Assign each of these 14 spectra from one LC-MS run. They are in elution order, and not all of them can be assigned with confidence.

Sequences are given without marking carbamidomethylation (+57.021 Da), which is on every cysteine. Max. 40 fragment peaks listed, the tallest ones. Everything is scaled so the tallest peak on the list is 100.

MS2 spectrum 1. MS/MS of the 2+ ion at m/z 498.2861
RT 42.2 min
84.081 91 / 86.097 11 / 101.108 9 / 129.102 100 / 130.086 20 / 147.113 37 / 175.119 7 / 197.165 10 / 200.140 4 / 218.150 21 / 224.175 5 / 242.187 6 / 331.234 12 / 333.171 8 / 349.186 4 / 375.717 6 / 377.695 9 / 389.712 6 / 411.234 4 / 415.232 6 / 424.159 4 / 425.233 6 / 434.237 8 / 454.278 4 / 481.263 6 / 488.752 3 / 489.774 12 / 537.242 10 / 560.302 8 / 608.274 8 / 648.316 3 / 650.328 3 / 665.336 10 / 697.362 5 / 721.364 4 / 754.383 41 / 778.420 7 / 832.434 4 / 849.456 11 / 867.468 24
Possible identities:
* KLGHNDLAK	0.99
Modified residues: none | Neutral mass: 994.558 Da | Residues the ladder does not order: N5-D6
Peak labels: 129.102 y_1-H2O+ | 84.081 immonium K-NH3 | 754.383 y_7+ | 147.113 y_1+ | 867.468 y_8+ | 218.150 y_2+ | 130.086 y_1-NH3+ | 489.774 p-NH3++ | 331.234 y_3+ | 849.456 b_8+ | 86.097 immonium L/I | 665.336 b_6+ | 101.108 a_1+ | 377.695 y_7++ | 434.237 y_8++ | 560.302 y_5+ | 333.171 b_6++ | 778.420 b_7+ | 242.187 b_2+ | 425.233 b_8++ | 389.712 b_7++ | 697.362 y_6+ | 224.175 b_2-H2O+ | 424.159 internal GHND | 200.140 y_2-H2O+ | 832.434 b_8-NH3+ | 349.186 y_6++

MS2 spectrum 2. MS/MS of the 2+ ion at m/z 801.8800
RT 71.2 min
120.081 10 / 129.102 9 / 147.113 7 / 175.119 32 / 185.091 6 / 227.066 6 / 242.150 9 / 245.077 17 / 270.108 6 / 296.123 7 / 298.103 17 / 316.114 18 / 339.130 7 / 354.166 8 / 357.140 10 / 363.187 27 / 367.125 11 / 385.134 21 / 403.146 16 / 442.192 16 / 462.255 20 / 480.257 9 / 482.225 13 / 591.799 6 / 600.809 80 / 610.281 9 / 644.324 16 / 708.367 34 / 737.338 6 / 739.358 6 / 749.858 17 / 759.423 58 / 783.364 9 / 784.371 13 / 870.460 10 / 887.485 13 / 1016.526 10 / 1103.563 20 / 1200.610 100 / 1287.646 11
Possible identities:
* EDASPSEQPTVVSEK	0.99
Modified residues: none | Neutral mass: 1601.745 Da | Residues the ladder does not order: E1-D2, P9-V11, S13-E14
Peak labels: 1200.610 y_11+ | 600.809 y_11++ | 759.423 y_7+ | 363.187 y_3+ | 385.134 b_4-H2O+ | 462.255 y_4+ | 1103.563 y_10+ | 316.114 b_3+ | 298.103 b_3-H2O+ | 245.077 b_2+ | 442.192 internal PSEQ | 644.324 y_12++ | 403.146 b_4+ | 887.485 y_8+ | 1287.646 y_12+ | 1016.526 y_9+ | 870.460 y_8-NH3+ | 129.102 y_1-H2O+ | 147.113 y_1+ | 227.066 b_2-H2O+ | 185.091 internal SP | 591.799 y_11-H2O++

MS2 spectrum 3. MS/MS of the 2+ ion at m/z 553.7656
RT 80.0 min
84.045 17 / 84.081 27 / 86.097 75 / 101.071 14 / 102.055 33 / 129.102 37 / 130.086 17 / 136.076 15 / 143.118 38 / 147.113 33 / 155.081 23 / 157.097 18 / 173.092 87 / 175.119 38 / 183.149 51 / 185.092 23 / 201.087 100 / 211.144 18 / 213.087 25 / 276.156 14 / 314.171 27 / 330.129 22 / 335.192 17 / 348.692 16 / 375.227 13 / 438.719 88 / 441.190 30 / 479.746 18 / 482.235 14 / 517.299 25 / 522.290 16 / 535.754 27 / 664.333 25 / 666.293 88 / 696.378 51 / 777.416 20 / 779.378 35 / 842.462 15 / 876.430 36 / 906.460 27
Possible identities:
* (+42.01)-TSPISEDTSK	0.99
Modified residues: acetylation on the N-terminus | Neutral mass: 1105.517 Da | Residues the ladder does not order: S5-D7, T8-S9
Peak labels: 666.293 y_6+ | 438.719 y_8++ | 86.097 immonium L/I | 129.102 y_1-H2O+ | 876.430 y_8+ | 779.378 y_7+ | 147.113 y_1+ | 102.055 immonium E | 84.081 immonium K-NH3 | 213.087 b_2-H2O+ | 84.045 immonium E-H2O | 335.192 y_3+ | 130.086 y_1-NH3+ | 482.235 y_9++
Likely interfering peptide: AEELM(+15.99)AAVEK, 2+, precursor 553.78. Ions: 201.087 b_2+ | 276.156 y_2+ | 330.129 b_3+ | 375.227 y_3+ | 517.299 y_5+ | 664.333 y_6+ | 777.416 y_7+ | 906.460 y_8+

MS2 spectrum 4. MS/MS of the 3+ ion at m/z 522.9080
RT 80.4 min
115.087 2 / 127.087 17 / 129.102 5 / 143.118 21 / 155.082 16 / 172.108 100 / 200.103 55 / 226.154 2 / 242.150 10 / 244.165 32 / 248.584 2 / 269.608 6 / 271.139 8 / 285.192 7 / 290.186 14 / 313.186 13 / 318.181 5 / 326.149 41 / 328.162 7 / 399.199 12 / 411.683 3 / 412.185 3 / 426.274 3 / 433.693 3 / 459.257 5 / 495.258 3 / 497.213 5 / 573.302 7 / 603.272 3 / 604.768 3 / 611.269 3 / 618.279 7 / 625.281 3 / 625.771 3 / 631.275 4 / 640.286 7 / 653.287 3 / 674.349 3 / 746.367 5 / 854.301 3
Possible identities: not identified
Neutral mass: 1565.702 Da

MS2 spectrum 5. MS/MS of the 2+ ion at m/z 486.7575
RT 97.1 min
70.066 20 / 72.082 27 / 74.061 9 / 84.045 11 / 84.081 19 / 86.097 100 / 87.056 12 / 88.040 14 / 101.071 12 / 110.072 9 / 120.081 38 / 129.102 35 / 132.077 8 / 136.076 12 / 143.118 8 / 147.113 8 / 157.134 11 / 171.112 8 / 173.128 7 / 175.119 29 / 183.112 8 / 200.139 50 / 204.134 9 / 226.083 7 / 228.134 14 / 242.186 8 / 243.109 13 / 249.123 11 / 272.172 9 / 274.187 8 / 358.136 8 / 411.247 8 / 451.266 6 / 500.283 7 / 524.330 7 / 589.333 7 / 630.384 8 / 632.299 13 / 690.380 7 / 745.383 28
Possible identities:
* NILQEAER	0.40
* something unlisted	0.60
Neutral mass: 971.500 Da
Peak labels: 86.097 immonium L/I | 200.139 a_2+ | 175.119 y_1+ | 745.383 y_6+ | 228.134 b_2+ | 632.299 y_5+ | 101.071 immonium Q | 87.056 a_1+ | 84.045 immonium E-H2O | 451.266 b_4-H2O+

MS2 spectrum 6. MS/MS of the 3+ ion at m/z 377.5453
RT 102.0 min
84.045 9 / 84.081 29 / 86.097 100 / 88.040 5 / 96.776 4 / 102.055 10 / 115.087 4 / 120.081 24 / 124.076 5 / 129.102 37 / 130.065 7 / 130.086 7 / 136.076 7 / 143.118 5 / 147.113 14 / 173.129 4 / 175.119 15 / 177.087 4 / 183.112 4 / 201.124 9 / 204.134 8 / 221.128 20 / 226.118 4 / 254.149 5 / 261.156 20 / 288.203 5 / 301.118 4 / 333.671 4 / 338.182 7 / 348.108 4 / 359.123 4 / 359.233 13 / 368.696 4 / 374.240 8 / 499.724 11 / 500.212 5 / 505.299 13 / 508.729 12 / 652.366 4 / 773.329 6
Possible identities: no reliable match
Neutral mass: 1129.614 Da

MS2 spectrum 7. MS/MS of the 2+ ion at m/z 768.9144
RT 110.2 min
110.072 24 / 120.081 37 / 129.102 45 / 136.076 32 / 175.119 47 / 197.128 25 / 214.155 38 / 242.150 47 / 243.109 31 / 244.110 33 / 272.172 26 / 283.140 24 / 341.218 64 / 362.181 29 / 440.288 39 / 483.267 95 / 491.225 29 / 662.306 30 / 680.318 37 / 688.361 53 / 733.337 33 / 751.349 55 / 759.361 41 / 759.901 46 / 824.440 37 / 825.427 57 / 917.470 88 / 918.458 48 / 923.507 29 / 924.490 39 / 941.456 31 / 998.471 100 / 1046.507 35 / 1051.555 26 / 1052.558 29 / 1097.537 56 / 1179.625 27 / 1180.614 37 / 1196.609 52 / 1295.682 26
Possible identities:
* QLVVVGPCSVHDVK	0.90
Modified residues: only the fixed ones | Neutral mass: 1535.814 Da | Residues the ladder does not order: Q1-L2, P7-K14
Peak labels: 998.471 y_9+ | 341.218 b_3+ | 1097.537 y_10+ | 1196.609 y_11+ | 242.150 b_2+ | 759.901 p-H2O++ | 129.102 y_1-H2O+ | 440.288 b_4+ | 214.155 a_2+ | 941.456 y_8+ | 491.225 y_9-NH3++ | 1295.682 y_12+ | 110.072 immonium H

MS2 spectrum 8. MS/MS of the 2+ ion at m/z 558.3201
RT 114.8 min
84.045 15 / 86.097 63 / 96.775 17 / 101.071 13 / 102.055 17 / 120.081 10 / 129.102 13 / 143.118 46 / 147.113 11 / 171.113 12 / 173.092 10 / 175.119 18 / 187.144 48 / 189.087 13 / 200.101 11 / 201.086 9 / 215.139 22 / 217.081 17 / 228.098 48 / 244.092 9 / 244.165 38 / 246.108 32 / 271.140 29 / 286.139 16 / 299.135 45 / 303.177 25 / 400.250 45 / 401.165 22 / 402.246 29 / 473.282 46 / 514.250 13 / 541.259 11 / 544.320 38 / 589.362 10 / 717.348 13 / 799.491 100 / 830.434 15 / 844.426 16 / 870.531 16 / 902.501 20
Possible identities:
* SGTAPLEVTLK	0.90
Modified residues: none | Neutral mass: 1114.626 Da | Residues the ladder does not order: S1-T3, P5-L6, E7-L10
Peak labels: 799.491 y_7+ | 86.097 immonium L/I | 228.098 b_3-H2O+ | 400.250 y_7++ | 299.135 b_4-H2O+ | 246.108 b_3+ | 102.055 immonium E | 870.531 y_8+ | 84.045 immonium E-H2O | 129.102 y_1-H2O+ | 147.113 y_1+ | 589.362 y_5+
Likely interfering peptide: DTTTIVAEGNEAAVGAR, 3+, precursor 558.95. Ions: 175.119 y_1+ | 217.081 b_2+ | 303.177 y_3+ | 402.246 y_4+ | 473.282 y_5+ | 544.320 y_6+ | 844.426 y_9+

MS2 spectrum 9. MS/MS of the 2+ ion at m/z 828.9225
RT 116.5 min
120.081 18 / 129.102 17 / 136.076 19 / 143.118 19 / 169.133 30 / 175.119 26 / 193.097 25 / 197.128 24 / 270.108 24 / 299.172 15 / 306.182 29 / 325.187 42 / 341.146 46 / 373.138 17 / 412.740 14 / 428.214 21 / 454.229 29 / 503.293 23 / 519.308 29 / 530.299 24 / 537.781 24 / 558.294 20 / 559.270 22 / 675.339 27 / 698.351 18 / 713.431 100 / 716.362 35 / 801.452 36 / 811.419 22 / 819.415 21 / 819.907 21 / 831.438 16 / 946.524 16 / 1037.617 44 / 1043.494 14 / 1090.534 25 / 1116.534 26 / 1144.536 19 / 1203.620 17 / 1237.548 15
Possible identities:
* AVQEITADM(+15.99)HGLDLK	0.60
* something unlisted	0.40
Neutral mass: 1655.830 Da
Peak labels: 1116.534 y_10+ | 811.419 y_7-H2O+ | 819.907 p-H2O++ | 428.214 b_4+ | 143.118 a_2+ | 129.102 y_1-H2O+ | 299.172 b_3+

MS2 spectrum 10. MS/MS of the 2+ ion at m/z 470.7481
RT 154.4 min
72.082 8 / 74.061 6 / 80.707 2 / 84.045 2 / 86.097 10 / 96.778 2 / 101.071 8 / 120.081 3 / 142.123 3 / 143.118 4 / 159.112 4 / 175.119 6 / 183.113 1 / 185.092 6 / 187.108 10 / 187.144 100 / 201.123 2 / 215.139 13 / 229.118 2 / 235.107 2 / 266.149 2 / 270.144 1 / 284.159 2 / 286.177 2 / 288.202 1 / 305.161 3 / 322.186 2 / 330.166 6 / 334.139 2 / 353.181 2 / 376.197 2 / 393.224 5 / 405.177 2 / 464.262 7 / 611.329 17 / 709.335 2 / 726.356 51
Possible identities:
* TIDFAAFR	0.99
Modified residues: none | Neutral mass: 939.482 Da | Residues the ladder does not order: T1-I2
Peak labels: 187.144 a_2+ | 726.356 y_6+ | 611.329 y_5+ | 215.139 b_2+ | 86.097 immonium L/I | 464.262 y_4+ | 74.061 a_1+ | 175.119 y_1+ | 330.166 b_3+ | 393.224 y_3+ | 305.161 y_2-NH3+ | 120.081 immonium F | 201.123 internal ID-CO | 334.139 internal DFA | 322.186 y_2+ | 376.197 y_3-NH3+ | 229.118 internal ID | 709.335 y_6-NH3+ | 405.177 internal DFAA

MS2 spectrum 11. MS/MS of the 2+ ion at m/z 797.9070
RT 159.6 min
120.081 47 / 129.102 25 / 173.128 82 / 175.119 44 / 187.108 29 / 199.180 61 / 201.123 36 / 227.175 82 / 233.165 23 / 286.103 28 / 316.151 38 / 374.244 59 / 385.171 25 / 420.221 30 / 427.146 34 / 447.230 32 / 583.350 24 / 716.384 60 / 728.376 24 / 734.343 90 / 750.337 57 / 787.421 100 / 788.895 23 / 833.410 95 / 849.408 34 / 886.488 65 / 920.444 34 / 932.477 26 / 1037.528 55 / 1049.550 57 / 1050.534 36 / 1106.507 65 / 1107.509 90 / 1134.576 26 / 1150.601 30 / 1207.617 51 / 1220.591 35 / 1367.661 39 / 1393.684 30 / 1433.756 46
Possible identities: no peptide assigned
Neutral mass: 1593.799 Da
A peptide near this m/z would explain some peaks: IIFLGEAVTSDSANR, 2+, precursor 796.92. Ions: 175.119 y_1+ | 227.175 b_2+ | 374.244 b_3+ | 447.230 y_4+ | 750.337 y_7+ | 849.408 y_8+ | 920.444 y_9+ | 1106.507 y_11+

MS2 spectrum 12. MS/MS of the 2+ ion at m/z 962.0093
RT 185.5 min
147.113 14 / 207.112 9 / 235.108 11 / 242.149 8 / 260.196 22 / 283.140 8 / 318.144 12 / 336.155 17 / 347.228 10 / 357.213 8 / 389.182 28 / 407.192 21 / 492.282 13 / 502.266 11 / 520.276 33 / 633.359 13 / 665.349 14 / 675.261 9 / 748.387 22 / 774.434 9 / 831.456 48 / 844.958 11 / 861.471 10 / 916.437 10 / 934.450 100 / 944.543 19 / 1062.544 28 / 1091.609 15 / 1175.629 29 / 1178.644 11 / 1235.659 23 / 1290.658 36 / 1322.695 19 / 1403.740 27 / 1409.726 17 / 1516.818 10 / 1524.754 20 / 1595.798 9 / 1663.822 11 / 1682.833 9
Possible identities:
* AYTALLDLKPGDEFEIK	0.99
Modified residues: none | Neutral mass: 1922.004 Da | Residues the ladder does not order: A1-Y2, P10-D12, E13-E15
Peak labels: 934.450 y_8+ | 1290.658 y_11+ | 520.276 b_5+ | 1175.629 y_10+ | 1062.544 y_9+ | 389.182 b_4-H2O+ | 1403.740 y_12+ | 260.196 y_2+ | 748.387 b_7+ | 407.192 b_4+ | 336.155 b_3+ | 665.349 y_5+ | 147.113 y_1+ | 633.359 b_6+ | 492.282 a_5+ | 318.144 b_3-H2O+ | 1663.822 b_15+ | 502.266 b_5-H2O+ | 235.108 b_2+ | 844.958 y_15++ | 861.471 b_8+ | 916.437 y_8-H2O+ | 1516.818 y_13+ | 675.261 internal PGDEFE | 207.112 a_2+ | 357.213 internal DLK
Likely interfering peptide: AAVSADSSGSFIGGGELASLK, 2+, precursor 962.48. Ions: 242.149 b_3+ | 347.228 y_3+ | 774.434 y_8+ | 831.456 y_9+ | 944.543 y_10+ | 1091.609 y_11+ | 1178.644 y_12+ | 1235.659 y_13+ | 1322.695 y_14+ | 1409.726 y_15+ | 1524.754 y_16+ | 1595.798 y_17+

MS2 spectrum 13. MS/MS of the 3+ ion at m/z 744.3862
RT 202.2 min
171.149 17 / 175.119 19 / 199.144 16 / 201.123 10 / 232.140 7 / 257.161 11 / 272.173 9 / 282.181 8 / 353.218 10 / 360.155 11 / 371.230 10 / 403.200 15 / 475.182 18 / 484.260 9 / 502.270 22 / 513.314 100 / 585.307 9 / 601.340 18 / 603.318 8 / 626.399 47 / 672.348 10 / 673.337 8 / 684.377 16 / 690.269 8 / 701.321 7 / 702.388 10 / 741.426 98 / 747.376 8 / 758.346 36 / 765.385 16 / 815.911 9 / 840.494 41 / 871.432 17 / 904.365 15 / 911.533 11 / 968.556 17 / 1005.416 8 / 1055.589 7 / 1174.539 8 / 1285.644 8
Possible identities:
* VVTAMVTPFDDSGAVDLPLAGR	0.99
Modified residues: none | Neutral mass: 2230.137 Da | Residues the ladder does not order: T3-A4, P8-F9, P18-A20
Peak labels: 513.314 y_5+ | 741.426 y_7+ | 626.399 y_6+ | 840.494 y_8+ | 502.270 b_5+ | 175.119 y_1+ | 475.182 internal PFDD | 601.340 b_6+ | 968.556 y_10+ | 171.149 a_2+ | 765.385 y_15++ | 199.144 b_2+ | 684.377 b_7-H2O+ | 403.200 internal VTAM | 257.161 y_5++ | 911.533 y_9+ | 360.155 internal PFD | 702.388 b_7+ | 353.218 b_4-H2O+ | 201.123 internal VT | 371.230 b_4+ | 815.911 y_16++ | 484.260 b_5-H2O+ | 1285.644 y_13+ | 282.181 b_3-H2O+ | 1055.589 y_11+ | 232.140 y_2+

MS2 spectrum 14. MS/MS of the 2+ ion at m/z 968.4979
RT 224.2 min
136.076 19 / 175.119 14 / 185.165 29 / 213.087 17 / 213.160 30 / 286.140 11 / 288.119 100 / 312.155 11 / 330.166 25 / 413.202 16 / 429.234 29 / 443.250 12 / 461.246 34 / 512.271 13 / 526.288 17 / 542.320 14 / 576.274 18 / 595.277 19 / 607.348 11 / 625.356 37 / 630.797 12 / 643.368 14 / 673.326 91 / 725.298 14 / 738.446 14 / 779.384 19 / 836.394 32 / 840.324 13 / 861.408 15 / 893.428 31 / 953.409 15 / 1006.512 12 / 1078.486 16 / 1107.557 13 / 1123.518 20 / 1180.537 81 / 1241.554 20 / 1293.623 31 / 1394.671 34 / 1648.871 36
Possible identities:
* VLTDLTIGGIIDHWNPDG	0.99
Modified residues: none | Neutral mass: 1934.981 Da | Residues the ladder does not order: V1-L2, T3-D4, G9-I10, H13-N15, P16-G18
Peak labels: 288.119 y_3+ | 1180.537 y_11+ | 625.356 b_6-H2O+ | 1648.871 b_15+ | 1394.671 y_13+ | 1293.623 y_12+ | 213.160 b_2+ | 185.165 a_2+ | 429.234 b_4+ | 330.166 internal LTD | 1123.518 y_10+ | 213.087 internal PD | 953.409 y_8+ | 643.368 b_6+ | 738.446 b_7-H2O+ | 725.298 y_6+ | 542.320 b_5+ | 840.324 y_7+ | 443.250 internal LTDL | 312.155 internal LTD-H2O

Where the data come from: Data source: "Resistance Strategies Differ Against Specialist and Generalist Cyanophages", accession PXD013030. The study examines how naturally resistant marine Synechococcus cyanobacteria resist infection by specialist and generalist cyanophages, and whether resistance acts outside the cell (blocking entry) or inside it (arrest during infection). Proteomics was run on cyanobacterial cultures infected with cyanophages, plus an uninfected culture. Proteins were proteolysed with trypsin. MS instrument: Q Exactive | fragmentation: HCD.